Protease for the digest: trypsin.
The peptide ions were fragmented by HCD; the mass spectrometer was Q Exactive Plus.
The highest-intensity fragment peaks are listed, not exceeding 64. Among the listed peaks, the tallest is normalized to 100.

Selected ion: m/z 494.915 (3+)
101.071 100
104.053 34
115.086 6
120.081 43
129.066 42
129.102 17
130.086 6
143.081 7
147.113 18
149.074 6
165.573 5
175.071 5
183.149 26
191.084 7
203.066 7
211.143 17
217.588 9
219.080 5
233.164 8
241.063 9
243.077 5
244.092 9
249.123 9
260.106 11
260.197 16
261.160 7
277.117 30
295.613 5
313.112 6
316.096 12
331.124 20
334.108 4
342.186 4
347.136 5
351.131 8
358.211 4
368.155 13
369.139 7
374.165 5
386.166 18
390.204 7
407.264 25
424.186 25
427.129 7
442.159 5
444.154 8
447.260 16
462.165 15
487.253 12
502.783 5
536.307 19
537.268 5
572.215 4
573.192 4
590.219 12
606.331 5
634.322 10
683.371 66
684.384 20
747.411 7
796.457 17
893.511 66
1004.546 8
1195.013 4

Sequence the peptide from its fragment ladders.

Precursor: m/z 494.915; charge: 3+; neutral mass: 1481.723 Da.

y ions: C-terminus first, starting mass water plus a proton (19.018):
y1 147.113: +128.095 = K
y2 260.197: +113.084 = L/I
y3 407.264: +147.067 = F
y4 536.307: +129.043 = E
y5 683.371: +147.064 = F
y6 796.457: +113.086 = L/I
y7 893.511: +97.054 = P
Last y -> MH+ (whole peptide): 589.22 = residues left unassigned

b series (read from the N-terminus; start 1.007, a proton):
b(n) 129.066: +128.059 = a mass that would fit Q, or A + G
b(n) 244.092: +115.026 = D
b(n) 331.124: +87.032 = S
b(n) 462.165: +131.041 = M
b(n) 590.219: +128.054 = Q

Combined: {128.059}DSMQPLFEFLK. These steps give only the mass of each gap. L stands for leucine or isoleucine, which have the same mass.

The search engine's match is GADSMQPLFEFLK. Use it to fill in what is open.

- GA: calculated 128.059, observed 128.059
Its calculated mass is 1481.722 Da, and the precursor gives 1481.723.

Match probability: 0.99
Interpreted peaks: 147.11: y1 +K; 260.20: y2 +L; 407.26: y3 +F; 536.31: y4 +E; 683.37: y5 +F; 342.19: y5^2; 796.46: y6 +L; 893.51: y7 +P; 447.26: y7^2; 129.07: b2 +GA; 244.09: b3 +D; 331.12: b4 +S; 462.17: b5 +M; 590.22: b6 +Q; 129.10: y1-H2O; 130.09: y1-NH3; 1004.55: y8-NH3; 313.11: b4-H2O; 444.15: b5-H2O; 572.22: b6-H2O; 573.19: b6-NH3; 101.07: a2; 175.07: internal-DS-CO; 183.15: internal-PL-CO; 191.08: internal-SM-CO; 203.07: internal-DS; 211.14: internal-PL; 219.08: internal-SM; 233.16: internal-LF-CO; 249.12: internal-FE-CO; 260.11: internal-MQ; 261.16: internal-LF; 277.12: internal-FE; 316.10: internal-DSM-H2O; 334.11: internal-DSM; 347.14: internal-SMQ; 358.21: internal-PLF; 390.20: internal-LFE; 424.19: internal-FEF; 487.25: internal-PLFE; 537.27: internal-LFEF; 634.32: internal-PLFEF; 747.41: internal-PLFEFL; 104.05: imm. M; 120.08: imm. F